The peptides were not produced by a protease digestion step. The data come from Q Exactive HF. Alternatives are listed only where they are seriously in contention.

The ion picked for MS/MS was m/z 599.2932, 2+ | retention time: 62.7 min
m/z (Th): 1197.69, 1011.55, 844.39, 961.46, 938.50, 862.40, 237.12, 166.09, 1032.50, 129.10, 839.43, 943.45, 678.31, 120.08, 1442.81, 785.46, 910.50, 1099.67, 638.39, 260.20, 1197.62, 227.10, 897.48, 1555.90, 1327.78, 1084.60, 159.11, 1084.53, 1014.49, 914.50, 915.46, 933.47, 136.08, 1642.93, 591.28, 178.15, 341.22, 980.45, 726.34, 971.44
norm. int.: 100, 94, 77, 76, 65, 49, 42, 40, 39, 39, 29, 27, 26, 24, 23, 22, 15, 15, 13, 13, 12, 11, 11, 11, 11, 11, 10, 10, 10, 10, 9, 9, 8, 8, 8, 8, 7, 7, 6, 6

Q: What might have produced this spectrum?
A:
1. KEADFSPSVAF - confident, 99%

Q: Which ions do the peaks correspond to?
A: 120.08: Imm-F, 166.09: y1, 237.12: y2, 591.28: b5, 678.31: b6, 844.39: b8-H2O, 862.40: b8, 933.47: a9, 943.45: b9-H2O, 961.46: b9, 1014.49: b10-H2O, 1032.50: b10